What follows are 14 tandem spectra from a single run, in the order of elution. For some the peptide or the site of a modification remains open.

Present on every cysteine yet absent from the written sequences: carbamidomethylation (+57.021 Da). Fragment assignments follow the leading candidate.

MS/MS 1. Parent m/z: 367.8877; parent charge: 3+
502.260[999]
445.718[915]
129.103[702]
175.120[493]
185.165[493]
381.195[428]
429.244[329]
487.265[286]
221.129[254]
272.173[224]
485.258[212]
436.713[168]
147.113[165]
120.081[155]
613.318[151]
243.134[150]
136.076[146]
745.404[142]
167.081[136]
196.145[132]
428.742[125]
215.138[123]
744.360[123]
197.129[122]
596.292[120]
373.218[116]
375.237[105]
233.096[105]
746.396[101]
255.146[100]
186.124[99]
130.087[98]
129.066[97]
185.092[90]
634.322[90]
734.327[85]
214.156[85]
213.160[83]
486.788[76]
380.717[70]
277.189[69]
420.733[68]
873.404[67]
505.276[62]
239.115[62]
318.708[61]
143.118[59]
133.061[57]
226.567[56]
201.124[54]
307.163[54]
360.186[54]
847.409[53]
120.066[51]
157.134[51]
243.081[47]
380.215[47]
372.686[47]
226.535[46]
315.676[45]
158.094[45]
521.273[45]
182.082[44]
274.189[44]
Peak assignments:
158.094,y1-NH3
175.120,y1
255.146,y2-NH3
272.173,y2
373.218,y3
428.742,y7-H2O^2
746.396,y6
Call: KVKELMTPR
Est. probability: 0.60
Other candidates: -

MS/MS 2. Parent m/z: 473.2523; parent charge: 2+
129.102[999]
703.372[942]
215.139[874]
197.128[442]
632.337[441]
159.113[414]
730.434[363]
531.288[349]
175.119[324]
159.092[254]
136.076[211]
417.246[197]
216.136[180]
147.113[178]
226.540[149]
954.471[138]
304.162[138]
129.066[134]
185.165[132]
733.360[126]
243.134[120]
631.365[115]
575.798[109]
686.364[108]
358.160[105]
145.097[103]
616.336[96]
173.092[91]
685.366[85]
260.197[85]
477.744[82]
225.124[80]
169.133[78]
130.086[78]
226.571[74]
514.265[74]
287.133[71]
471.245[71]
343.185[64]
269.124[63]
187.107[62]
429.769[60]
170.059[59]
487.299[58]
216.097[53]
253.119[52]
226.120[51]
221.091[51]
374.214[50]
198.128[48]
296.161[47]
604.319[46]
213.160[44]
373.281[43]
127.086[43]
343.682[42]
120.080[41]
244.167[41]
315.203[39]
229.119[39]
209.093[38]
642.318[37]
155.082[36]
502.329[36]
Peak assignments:
175.119,y1
215.139,a2
225.124,b2-H2O
243.134,b2
287.133,y2-NH3
296.161,b3-H2O
304.162,y2
343.185,y6-H2O^2
417.246,y3
514.265,y4-NH3
531.288,y4
632.337,y5
685.366,y6-H2O
703.372,y6
Call: EIATNIER
Est. probability: 0.98
Other candidates: -
Matched intensity: 39%; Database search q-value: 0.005; From protein: Methyl-accepting chemotaxis protein (Ferpe_0218, H9UA26); Protein positions: 353-360; Residues whose order the peaks leave open: E1-I2

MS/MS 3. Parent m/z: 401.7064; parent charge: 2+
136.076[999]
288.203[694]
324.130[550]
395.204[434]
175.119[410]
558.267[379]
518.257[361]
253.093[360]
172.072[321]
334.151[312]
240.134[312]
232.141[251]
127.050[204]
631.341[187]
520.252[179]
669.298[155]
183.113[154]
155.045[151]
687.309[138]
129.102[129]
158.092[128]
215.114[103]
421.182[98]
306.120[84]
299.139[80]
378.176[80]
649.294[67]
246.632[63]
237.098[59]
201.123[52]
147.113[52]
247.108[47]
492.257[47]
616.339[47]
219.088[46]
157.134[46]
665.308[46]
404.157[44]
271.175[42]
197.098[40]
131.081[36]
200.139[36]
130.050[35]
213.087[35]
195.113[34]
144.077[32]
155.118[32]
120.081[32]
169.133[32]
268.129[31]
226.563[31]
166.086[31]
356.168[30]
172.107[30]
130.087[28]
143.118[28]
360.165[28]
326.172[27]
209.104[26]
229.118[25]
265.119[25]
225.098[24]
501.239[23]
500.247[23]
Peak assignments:
144.077,a2
155.045,b2-NH3
158.092,y1-NH3
172.072,b2
175.119,y1
268.129,b3-NH3
271.175,y2-NH3
288.203,y2
500.247,y4-H2O
518.257,y4
631.341,y5
Call: GNIDDLR
Est. probability: 0.55
Other candidates: -

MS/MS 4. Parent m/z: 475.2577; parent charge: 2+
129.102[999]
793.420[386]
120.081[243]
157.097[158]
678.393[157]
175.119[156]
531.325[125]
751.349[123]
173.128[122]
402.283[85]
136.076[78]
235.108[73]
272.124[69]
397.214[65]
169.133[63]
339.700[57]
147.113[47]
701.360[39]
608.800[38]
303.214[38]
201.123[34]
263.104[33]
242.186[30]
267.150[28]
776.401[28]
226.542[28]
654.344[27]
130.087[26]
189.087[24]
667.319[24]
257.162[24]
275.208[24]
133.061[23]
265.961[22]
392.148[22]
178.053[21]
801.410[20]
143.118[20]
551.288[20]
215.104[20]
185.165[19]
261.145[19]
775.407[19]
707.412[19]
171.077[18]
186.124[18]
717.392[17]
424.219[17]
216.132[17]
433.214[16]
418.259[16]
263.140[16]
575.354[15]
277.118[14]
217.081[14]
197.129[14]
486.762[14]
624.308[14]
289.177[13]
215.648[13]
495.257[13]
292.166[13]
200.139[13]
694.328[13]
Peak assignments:
120.081,immonium F
129.102,a2
157.097,b2
175.119,y1
215.104,int. VD
235.108,int. DF-CO
257.162,y4-H2O^2
263.104,int. DF
272.124,b3
277.118,int. FE
303.214,y2
339.700,y5^2
392.148,int. DFE
397.214,y6^2
402.283,y3
531.325,y4
678.393,y5
776.401,y6-NH3
793.420,y6
Call: GVDFEVKR
Est. probability: 0.90
Other candidates: -
Matched intensity: 69%; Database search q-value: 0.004; From protein: ABC-type multidrug transport system, ATPase and permease component (Ferpe_1356, H9UD40); Protein positions: 378-385; Residues whose order the peaks leave open: G1-V2

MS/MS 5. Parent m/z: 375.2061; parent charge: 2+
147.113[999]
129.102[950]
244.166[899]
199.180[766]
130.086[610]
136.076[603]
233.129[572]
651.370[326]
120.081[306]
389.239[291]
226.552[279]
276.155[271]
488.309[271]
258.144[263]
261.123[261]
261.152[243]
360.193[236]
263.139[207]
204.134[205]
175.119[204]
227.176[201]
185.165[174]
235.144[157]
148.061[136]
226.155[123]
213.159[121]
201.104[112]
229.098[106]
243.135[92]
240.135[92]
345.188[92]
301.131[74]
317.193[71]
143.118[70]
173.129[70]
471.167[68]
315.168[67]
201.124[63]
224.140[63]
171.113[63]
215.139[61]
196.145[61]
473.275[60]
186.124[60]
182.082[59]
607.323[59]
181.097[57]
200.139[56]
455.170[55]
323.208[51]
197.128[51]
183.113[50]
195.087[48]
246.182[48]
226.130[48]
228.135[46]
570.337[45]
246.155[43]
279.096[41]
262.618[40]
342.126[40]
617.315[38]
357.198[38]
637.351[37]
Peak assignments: none made
Call: no confident match

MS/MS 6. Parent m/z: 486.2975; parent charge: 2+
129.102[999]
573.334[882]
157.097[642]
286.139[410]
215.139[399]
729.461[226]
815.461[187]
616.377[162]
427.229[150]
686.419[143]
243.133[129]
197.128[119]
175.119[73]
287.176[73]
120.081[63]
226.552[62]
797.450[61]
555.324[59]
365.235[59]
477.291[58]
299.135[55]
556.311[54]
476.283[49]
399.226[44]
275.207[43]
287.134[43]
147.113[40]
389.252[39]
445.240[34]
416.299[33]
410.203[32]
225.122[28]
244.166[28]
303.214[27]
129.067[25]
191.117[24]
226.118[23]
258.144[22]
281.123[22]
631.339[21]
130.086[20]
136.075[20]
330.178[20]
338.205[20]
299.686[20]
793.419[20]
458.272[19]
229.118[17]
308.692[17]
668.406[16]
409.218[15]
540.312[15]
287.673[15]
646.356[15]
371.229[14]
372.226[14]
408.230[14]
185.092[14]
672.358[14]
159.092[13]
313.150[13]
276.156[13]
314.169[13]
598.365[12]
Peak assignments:
175.119,y1
215.139,a2
225.122,b2-H2O
243.133,b2
299.686,y5-H2O^2
303.214,y2
308.692,y5^2
314.169,int. LEA
338.205,b3-H2O
365.235,y6^2
416.299,y3
477.291,precursor-H2O^2
598.365,y5-H2O
616.377,y5
729.461,y6
Call: EILEAIKR
Est. probability: 0.70
Other candidates: -

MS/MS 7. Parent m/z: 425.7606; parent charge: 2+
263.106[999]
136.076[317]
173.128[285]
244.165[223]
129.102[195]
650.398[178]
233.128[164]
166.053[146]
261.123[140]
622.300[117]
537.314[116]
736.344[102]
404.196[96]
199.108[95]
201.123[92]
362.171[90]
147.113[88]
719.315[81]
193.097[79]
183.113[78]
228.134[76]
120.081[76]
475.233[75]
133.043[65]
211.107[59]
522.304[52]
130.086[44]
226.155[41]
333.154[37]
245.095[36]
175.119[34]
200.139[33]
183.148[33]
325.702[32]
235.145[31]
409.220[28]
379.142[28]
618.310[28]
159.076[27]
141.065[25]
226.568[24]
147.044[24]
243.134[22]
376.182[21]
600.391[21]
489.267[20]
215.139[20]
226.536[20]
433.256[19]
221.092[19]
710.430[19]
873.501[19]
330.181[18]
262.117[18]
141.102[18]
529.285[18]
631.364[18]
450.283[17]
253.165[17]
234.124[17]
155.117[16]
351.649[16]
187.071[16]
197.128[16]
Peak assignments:
120.081,immonium F
129.102,y1-H2O
130.086,y1-NH3
147.113,y1
173.128,a2
183.113,b2-H2O
201.123,b2
325.702,y5^2
433.256,y3-NH3
450.283,y3
537.314,y4
650.398,y5
Call: SLLSFRK
Est. probability: 0.55
Other candidates: -
Looks chimeric with: LNFACPK [z=2] - b2 228.134, y2 244.165, y3 404.196, y4 475.233, y5 622.300, y6 736.344

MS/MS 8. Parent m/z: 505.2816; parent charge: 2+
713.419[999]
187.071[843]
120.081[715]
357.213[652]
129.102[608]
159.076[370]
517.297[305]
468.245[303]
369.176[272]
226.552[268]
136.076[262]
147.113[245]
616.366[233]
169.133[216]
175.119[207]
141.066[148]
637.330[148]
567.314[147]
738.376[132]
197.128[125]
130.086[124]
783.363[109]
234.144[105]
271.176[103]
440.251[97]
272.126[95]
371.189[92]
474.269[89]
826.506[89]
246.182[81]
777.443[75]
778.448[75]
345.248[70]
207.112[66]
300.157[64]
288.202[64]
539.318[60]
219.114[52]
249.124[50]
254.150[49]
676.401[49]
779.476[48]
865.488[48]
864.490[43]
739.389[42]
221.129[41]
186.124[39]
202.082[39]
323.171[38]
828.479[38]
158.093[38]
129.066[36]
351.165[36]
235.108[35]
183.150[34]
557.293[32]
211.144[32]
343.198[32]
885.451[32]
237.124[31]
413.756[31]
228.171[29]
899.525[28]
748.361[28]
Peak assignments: none made
Call: no confident match

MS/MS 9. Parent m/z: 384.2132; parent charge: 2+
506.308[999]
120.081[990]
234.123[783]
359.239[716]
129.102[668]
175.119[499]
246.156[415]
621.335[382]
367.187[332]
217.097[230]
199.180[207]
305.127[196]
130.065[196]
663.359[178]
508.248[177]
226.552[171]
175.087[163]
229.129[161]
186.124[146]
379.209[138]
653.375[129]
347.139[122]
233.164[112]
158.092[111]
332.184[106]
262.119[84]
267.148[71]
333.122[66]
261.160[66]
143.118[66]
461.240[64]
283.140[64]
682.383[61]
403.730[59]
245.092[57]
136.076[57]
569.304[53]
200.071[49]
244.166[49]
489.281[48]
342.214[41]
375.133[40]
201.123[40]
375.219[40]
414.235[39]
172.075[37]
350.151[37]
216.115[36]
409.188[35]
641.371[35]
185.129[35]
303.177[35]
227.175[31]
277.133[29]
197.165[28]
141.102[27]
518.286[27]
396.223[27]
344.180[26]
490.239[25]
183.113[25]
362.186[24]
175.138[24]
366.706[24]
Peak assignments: none made
Call: no confident match

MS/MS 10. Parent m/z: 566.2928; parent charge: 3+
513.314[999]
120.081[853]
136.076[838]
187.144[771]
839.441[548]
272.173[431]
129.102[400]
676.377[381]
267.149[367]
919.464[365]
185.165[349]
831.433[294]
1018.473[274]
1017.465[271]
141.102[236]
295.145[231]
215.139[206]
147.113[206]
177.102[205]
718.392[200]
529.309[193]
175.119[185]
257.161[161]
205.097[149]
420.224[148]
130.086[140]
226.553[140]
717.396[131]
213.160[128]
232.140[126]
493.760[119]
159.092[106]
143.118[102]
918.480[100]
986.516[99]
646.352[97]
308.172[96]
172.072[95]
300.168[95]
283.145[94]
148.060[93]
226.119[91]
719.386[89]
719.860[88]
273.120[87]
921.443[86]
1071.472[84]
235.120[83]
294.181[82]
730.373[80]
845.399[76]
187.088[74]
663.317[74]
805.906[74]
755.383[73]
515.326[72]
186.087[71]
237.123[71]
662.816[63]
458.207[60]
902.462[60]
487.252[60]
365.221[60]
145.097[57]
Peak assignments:
120.081,immonium F
136.076,immonium Y
175.119,y1
177.102,a2
187.088,b2-H2O
205.097,b2
257.161,y4^2
513.314,y4
1071.472,b10
Call: GFTKYTDSNGIPQLR
Est. probability: 0.50
Other candidates: -

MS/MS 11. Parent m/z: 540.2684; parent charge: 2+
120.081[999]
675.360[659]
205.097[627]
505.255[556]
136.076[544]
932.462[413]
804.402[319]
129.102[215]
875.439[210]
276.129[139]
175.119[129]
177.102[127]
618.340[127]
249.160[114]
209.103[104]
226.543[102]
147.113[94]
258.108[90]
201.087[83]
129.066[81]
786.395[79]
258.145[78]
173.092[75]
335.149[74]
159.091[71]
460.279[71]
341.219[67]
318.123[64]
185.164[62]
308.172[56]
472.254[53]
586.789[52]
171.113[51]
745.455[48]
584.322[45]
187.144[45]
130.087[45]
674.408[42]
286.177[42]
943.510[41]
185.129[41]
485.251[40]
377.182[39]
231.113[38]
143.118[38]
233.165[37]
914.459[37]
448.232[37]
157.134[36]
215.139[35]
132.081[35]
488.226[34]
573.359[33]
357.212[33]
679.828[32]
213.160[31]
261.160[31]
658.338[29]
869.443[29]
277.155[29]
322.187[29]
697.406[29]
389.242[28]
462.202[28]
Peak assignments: none made
Call: not identified

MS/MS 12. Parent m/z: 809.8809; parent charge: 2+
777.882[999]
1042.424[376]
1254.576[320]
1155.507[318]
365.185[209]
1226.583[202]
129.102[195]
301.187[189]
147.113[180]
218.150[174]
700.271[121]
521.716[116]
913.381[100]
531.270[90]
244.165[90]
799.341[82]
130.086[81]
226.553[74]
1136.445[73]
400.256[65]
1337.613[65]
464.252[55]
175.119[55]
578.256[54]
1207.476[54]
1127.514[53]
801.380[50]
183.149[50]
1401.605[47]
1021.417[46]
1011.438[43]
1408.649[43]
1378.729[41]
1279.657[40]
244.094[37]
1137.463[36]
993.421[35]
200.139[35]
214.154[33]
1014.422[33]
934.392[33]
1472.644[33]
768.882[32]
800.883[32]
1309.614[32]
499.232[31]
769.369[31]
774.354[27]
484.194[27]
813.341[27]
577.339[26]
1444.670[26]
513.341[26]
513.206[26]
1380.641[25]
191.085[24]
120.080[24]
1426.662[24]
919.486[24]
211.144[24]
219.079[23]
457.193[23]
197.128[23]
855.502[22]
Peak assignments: none made
Call: unidentified

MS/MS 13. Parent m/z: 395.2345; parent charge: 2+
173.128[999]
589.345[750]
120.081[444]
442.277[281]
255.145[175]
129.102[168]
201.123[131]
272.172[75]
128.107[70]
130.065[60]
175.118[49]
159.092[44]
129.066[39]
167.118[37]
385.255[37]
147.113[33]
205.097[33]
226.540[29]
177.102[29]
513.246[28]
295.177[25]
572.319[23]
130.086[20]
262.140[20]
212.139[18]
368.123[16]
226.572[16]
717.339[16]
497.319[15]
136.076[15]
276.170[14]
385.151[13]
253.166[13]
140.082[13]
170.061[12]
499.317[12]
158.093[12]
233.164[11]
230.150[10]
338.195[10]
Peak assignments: none made
Call: unknown

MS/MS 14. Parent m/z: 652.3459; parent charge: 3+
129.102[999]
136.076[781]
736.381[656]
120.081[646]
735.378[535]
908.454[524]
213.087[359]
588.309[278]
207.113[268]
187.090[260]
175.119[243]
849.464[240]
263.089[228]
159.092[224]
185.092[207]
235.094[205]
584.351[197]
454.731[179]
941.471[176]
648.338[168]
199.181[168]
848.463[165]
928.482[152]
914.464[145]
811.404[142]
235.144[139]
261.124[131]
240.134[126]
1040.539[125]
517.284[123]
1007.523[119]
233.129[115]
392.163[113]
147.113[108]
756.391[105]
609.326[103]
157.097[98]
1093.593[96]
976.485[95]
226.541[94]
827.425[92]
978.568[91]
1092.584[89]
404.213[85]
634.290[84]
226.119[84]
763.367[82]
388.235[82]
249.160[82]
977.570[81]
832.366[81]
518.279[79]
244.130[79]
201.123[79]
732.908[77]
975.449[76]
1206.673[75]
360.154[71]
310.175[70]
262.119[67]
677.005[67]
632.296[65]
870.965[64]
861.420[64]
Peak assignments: none made
Call: no reliable match
Some peaks fit a peptide that may have been co-isolated: MMVNAFAEVYK [z=2] - y1 147.113, b2 263.089, y2 310.175, y5 609.326, y6 756.391, y7 827.425, y8 941.471, y9 1040.539

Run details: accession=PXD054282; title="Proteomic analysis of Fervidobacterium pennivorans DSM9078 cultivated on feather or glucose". The sample was obtained from Fervidobacterium pennivorans DSM 9078. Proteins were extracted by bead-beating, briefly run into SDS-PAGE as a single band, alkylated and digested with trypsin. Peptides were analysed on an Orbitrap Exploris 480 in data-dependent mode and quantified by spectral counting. Sample details: strain: DSM 9078; genome: CP003260. The peptides come from proteins digested with trypsin. The peptides were measured on Orbitrap Exploris 480.